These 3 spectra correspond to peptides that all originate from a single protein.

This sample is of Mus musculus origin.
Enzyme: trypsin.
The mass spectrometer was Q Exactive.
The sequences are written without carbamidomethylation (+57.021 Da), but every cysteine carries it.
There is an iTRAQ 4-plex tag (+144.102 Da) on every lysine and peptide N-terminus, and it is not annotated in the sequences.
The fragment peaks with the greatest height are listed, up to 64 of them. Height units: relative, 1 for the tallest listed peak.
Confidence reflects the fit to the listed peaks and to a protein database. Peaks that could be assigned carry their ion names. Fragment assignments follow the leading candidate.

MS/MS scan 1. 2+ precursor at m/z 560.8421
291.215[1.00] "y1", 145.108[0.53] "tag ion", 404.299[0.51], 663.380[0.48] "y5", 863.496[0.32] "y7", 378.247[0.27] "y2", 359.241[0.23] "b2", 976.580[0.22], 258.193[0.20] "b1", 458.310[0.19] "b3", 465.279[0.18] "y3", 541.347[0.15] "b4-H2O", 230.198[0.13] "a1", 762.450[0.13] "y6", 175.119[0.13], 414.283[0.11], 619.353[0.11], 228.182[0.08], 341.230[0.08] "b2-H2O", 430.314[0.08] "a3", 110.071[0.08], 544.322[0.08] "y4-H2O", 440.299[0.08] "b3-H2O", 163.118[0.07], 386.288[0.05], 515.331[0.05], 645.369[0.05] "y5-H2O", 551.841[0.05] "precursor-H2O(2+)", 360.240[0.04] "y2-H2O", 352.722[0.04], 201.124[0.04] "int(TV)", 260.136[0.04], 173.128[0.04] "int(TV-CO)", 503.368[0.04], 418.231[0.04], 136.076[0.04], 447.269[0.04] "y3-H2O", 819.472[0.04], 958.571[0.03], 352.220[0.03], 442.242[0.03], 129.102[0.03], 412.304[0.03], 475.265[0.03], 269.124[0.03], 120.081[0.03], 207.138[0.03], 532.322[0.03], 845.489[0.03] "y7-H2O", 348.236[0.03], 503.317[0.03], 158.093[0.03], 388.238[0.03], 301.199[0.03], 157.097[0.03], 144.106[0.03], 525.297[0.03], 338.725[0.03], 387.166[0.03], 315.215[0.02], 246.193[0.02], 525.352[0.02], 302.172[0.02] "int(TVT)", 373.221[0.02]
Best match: ITVTPSSK
Reliability: 98%

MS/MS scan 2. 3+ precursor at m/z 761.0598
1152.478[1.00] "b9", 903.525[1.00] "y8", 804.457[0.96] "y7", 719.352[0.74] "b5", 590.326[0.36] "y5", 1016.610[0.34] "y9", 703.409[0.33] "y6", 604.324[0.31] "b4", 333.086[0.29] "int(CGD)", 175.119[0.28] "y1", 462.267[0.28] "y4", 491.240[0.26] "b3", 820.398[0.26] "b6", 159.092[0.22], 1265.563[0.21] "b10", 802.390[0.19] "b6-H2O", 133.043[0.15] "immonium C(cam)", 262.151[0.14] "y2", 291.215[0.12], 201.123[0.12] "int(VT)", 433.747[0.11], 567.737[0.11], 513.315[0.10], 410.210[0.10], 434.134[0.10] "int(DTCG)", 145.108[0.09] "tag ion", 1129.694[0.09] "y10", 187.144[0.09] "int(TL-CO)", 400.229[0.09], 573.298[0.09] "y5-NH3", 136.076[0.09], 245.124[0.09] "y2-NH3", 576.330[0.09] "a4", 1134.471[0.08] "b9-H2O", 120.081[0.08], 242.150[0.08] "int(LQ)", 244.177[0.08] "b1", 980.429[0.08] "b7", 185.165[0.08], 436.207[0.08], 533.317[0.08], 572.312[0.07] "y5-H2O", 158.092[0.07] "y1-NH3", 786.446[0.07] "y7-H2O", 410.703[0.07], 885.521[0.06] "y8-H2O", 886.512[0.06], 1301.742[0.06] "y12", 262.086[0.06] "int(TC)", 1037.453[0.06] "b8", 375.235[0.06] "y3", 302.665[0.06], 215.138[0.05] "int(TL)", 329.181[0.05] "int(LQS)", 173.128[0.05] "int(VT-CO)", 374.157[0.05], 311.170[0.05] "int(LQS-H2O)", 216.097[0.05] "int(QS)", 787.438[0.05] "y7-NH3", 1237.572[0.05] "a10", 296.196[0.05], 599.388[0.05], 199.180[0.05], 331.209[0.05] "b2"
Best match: VSCLDTCGDLLVTLQSLSR
Reliability: 99%

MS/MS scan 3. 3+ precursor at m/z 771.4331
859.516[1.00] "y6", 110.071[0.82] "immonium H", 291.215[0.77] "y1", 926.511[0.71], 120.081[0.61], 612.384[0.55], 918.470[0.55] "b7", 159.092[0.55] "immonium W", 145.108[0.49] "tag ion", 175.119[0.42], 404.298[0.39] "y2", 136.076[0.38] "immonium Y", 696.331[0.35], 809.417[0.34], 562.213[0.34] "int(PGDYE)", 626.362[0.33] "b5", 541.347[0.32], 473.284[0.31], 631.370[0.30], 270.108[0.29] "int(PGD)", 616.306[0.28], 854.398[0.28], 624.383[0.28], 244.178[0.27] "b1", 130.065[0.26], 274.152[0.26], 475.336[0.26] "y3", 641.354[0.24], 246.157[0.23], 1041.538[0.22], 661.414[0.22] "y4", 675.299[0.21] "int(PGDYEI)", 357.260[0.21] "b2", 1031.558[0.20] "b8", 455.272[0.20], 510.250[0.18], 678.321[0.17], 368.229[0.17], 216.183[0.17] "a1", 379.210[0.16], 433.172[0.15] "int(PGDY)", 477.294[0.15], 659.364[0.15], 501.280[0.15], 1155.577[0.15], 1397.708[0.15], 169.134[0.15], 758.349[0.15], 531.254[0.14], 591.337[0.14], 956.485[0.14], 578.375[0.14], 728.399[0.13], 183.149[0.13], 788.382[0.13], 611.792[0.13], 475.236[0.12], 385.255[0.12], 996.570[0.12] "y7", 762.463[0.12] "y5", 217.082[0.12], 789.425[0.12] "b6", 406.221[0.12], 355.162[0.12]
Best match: VLPGDYEILATHPTWALK
Reliability: 99%

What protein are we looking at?
BOS complex subunit NOMO1 (Nomo1, Q6GQT9).

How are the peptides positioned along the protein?
VLPGDYEILATHPTWALK (168-185), VSCLDTCGDLLVTLQSLSR (501-519), ITVTPSSK (755-762).

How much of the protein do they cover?
45 of 1214 residues; coverage 4%.